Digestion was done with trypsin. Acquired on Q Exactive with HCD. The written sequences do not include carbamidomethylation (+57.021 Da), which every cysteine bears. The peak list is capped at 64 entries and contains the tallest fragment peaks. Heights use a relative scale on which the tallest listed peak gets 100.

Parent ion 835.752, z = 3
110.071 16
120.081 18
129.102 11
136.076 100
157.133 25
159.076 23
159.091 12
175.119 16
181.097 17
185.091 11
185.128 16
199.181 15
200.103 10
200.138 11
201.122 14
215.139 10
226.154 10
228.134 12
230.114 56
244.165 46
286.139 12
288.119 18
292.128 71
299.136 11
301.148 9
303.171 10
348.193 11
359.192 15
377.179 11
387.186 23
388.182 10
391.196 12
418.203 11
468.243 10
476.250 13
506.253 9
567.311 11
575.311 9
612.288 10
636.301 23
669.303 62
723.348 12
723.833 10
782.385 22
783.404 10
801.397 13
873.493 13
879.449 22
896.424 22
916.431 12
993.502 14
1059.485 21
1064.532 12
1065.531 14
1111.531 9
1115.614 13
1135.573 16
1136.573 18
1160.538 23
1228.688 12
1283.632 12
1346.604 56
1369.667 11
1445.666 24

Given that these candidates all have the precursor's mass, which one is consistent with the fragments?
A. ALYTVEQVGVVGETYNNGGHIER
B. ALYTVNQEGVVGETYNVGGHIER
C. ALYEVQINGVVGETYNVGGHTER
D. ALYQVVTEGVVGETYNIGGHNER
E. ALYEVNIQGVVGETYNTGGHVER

ALYQVVTEGVVGETYNIGGHNER, choice D. Ion types: b and y; matched: 11 for A, 3 for B, 3 for C, 17 for D and 3 for E.

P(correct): 99%
Ion assignments: imm Y 136.076; internal-YQ 292.128; y6 669.303; y12 1346.604; a2 157.133; y13 1445.666; y10 1160.538; internal-VTEG 387.186; y11-H2O^2+ 636.301; y7 782.385; y8 896.424; y9 1059.485; internal-TEG 288.119; y1 175.119; b2 185.128; imm H 110.071; internal-VT 201.122; y15^2+ 801.397; b4 476.250; y13^2+ 723.348; internal-YQV 391.196; y17^2+ 916.431; internal-QV 228.134; internal-EGV 286.139; internal-QV-CO 200.138; b3 348.193; y3 418.203; y5 612.288; b5 575.311